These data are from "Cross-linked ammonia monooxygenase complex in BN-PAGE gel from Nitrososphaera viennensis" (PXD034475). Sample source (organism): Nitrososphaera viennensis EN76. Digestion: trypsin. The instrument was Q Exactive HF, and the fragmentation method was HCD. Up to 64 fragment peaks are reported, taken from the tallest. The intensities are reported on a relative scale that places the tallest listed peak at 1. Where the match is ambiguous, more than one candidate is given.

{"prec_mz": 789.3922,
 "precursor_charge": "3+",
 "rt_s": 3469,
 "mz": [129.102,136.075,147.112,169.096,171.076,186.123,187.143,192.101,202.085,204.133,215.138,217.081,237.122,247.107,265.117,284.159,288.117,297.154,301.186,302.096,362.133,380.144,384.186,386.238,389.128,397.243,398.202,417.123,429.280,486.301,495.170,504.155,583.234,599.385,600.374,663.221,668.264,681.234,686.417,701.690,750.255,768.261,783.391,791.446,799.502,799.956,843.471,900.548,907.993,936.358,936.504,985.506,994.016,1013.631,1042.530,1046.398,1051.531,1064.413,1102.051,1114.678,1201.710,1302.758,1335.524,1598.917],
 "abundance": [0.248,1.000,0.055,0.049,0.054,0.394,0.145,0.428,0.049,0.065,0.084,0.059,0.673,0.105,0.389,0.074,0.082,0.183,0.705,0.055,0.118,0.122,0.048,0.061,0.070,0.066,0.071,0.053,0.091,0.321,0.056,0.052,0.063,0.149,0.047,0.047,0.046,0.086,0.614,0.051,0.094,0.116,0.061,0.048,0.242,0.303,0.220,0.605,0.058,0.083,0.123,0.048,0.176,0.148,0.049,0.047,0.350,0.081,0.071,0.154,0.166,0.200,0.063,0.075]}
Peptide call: YTDN[Deamidated]GESPAQTSTITISIGKPGK
Confidence: 0.99
Modifications: deamidation on N4
Monoisotopic mass: 2365.1649 Da
Mass error: -4.3 ppm
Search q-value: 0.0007
Measured neutral mass: 2365.155 Da
Stretches of unproven order: P8-A9
Peak annotations:
* 147.112 = y1
* 204.133 = y2
* 301.186 = y3
* 429.280 = y4
* 486.301 = y5
* 599.385 = y6
* 686.417 = y7
* 799.502 = y8
* 900.548 = y9
* 1013.631 = y10
* 1114.678 = y11
* 1201.710 = y12
* 1302.758 = y13
* 1598.917 = y16
* 799.956 = y16++
* 843.471 = y17++
* 907.993 = y18++
* 936.504 = y19++
* 994.016 = y20++
* 1051.531 = y21++
* 1102.051 = y22++
* 265.117 = b2
* 380.144 = b3
* 495.170 = b4
* 681.234 = b6
* 768.261 = b7
* 936.358 = b9
* 1064.413 = b10
* 129.102 = y1-H2O
* 186.123 = y2-H2O
* 284.159 = y3-NH3
* 791.446 = y16-NH3++
* 985.506 = y20-NH3++
* 1042.530 = y21-H2O++
* 247.107 = b2-H2O
* 362.133 = b3-H2O
* 663.221 = b6-H2O
* 750.255 = b7-H2O
* 1046.398 = b10-H2O
* 1335.524 = b13-H2O
* 237.122 = a2
* 783.391 = precursor-H2O+++
* 169.096 = int. PA
* 187.143 = int. TI-CO
* 215.138 = int. TI
* 217.081 = int. TD
* 297.154 = int. PAQ
* 302.096 = int. N[Deamidated]GE
* 384.186 = int. SPAQ
* 386.238 = int. SIGK
* 389.128 = int. TDN[Deamidated]G
* 398.202 = int. PAQT
* 417.123 = int. DN[Deamidated]GE
* 136.075 = imm Y